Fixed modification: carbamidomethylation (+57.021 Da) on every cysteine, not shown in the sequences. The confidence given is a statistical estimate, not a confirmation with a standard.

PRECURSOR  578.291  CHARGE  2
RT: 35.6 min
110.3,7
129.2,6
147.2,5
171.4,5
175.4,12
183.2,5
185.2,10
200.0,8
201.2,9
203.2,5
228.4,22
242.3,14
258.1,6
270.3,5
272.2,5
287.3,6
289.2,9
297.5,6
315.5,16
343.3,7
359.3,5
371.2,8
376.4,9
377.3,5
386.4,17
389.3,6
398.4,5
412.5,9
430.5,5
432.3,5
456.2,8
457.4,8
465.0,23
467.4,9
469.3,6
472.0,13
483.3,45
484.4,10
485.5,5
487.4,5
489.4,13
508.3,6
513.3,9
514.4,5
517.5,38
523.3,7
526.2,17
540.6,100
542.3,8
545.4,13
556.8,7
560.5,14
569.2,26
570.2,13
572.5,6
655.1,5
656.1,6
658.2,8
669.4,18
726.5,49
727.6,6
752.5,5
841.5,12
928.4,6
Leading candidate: RASPQDDAAPK
Confidence: uncertain
Other possibilities: NLSQSPGEAPR - outside chance
The fragments do not clearly separate these candidates.
Precursor neutral mass: 1154.567 Da
Ion assignments for the leading candidate: y1 147.2; b2 228.4; a3 287.3; y3 or b3 315.5; y4 386.4; b4 412.5; y9^2 465.0; b5 540.6; b7-H2O 752.5; b8 or y8 841.5

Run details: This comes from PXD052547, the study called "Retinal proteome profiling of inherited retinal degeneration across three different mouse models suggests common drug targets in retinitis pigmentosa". The sample is from Mus musculus. The study profiles the retinal proteome of three inherited retinal degeneration mouse models (rd10, RhoP23H/WT and Rpe65 knockout) against age- and sex-matched wild-type mice to find shared disease pathways and drug targets in retinitis pigmentosa. Cohorts were raised at two institutions and measured in three facilities with data-dependent or data-independent acquisition. The runs here are P23H heterozygous retinas from one data-dependent acquisition cohort. Conditions of this sample: material: retina; genotype: RhoP23H/WT heterozygous; health: retinitis pigmentosa model (autosomal dominant). Protein cleavage by trypsin. Measured on Orbitrap Fusion Lumos (HCD). MS2 resolution: low (0.5 m/z tolerance).